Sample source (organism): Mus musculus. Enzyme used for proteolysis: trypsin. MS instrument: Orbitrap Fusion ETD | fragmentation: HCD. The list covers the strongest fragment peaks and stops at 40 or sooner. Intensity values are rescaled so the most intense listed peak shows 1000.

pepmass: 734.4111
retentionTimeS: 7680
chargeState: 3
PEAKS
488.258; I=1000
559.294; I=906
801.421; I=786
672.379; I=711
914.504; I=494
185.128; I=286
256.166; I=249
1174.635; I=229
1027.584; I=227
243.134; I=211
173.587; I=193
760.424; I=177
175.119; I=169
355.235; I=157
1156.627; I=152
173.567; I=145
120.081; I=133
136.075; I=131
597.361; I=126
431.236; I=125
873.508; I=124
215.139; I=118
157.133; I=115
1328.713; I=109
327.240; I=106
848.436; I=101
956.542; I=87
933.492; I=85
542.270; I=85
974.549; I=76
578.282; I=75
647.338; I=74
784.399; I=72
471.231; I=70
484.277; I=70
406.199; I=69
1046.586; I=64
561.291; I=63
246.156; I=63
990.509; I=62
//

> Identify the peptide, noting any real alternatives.
LAAVLEYLTAEILELAGNAAR (very strong)

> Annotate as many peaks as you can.
175.119 -> y1, 246.156 -> y2, 431.236 -> y4, 488.258 -> y5, 559.294 -> y6, 672.379 -> y7, 801.421 -> y8, 914.504 -> y9, 1027.584 -> y10, 1156.627 -> y11, 1328.713 -> y13, 185.128 -> b2, 256.166 -> b3, 355.235 -> b4, 597.361 -> b6, 760.424 -> b7, 873.508 -> b8, 974.549 -> b9, 1174.635 -> b11, 471.231 -> y5-NH3, 542.270 -> y6-NH3, 784.399 -> y8-NH3, 956.542 -> b9-H2O, 157.133 -> a2, 327.240 -> a4, 215.139 -> LT internal, 243.134 -> LE internal, 406.199 -> LEY internal, 136.075 -> immonium Y

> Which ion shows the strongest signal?
The ion observed at m/z 488.258 is y5. It represents the last 5 residues (GNAAR), charge 1+.